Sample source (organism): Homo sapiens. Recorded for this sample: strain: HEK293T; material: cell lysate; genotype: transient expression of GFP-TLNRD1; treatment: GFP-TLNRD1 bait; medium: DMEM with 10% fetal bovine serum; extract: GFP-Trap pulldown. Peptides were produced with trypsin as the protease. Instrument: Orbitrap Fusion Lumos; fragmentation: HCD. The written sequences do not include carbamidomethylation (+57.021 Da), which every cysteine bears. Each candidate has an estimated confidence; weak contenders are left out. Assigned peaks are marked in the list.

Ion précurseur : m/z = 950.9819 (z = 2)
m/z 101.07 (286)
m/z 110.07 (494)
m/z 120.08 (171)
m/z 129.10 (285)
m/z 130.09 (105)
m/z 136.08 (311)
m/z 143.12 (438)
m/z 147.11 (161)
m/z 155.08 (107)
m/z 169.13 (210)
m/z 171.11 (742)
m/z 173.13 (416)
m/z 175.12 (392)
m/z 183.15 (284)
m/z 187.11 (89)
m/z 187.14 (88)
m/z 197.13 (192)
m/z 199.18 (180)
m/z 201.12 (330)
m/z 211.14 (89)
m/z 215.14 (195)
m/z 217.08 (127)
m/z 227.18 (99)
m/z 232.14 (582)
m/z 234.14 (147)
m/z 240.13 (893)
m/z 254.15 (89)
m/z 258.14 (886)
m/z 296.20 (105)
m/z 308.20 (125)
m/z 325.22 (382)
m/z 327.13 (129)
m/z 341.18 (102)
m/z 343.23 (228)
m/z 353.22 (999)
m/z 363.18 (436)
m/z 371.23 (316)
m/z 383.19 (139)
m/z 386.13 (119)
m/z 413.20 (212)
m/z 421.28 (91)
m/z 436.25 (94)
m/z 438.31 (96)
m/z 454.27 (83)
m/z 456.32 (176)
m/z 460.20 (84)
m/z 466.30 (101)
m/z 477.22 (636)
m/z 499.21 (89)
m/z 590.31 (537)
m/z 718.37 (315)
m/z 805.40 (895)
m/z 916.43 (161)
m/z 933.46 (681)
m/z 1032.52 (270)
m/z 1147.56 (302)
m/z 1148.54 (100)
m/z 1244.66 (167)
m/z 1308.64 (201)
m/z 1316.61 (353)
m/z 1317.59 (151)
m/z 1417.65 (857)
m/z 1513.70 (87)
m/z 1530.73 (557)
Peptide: unidentified